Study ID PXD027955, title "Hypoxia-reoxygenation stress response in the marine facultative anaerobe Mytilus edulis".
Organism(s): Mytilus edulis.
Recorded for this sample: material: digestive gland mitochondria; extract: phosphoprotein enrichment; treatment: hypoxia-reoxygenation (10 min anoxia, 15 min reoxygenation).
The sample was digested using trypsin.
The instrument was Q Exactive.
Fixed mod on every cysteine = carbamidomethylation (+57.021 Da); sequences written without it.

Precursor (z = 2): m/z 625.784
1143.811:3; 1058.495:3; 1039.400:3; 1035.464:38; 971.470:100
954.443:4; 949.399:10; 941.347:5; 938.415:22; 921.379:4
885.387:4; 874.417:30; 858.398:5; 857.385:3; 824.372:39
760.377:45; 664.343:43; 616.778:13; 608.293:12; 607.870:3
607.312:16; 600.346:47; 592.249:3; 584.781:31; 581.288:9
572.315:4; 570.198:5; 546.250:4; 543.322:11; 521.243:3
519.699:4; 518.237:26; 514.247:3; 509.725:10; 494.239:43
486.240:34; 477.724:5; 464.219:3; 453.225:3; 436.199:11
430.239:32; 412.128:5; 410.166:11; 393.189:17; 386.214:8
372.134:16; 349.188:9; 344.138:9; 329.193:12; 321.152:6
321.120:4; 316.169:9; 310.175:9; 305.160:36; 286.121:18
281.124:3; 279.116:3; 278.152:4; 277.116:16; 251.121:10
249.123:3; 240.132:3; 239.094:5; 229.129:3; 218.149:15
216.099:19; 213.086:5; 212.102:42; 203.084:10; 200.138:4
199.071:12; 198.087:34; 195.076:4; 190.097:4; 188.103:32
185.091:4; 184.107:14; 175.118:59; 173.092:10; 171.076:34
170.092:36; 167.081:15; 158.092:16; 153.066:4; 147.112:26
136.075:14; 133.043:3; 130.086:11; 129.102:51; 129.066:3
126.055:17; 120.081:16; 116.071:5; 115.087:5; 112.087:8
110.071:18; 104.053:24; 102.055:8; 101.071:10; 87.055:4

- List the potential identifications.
    QSPNCGLTAM(ox)R, probability 99%

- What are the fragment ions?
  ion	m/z
imm(N)	87.055
a1	101.071
imm(M)	104.053
imm(R-NH3)	112.087
imm(C(cam))	133.043
y1-NH3	158.092
y1	175.118
a2	188.103
b2-H2O	198.087
b2-NH3	199.071
b2	216.099
y3-CH4SO	329.193
internal PNC	372.134
y3	393.189
b4-NH3	410.166
y4-CH4SO	430.239
y9-CH4SO 2+	486.240
y4	494.239
y9-NH3 2+	509.725
y9 2+	518.237
y5-CH4SO	543.322
b5-NH3	570.198
y6-CH4SO	600.346
prec-H2O 2+	616.778
y6	664.343
y7-CH4SO	760.377
y7	824.372
y8-CH4SO	874.417
y8-NH3	921.379
y8	938.415
y9-CH4SO	971.470
y9	1035.464
y10-CH4SO	1058.495

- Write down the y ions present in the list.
  y1, y3, y4, y6, y7, y8 and y9.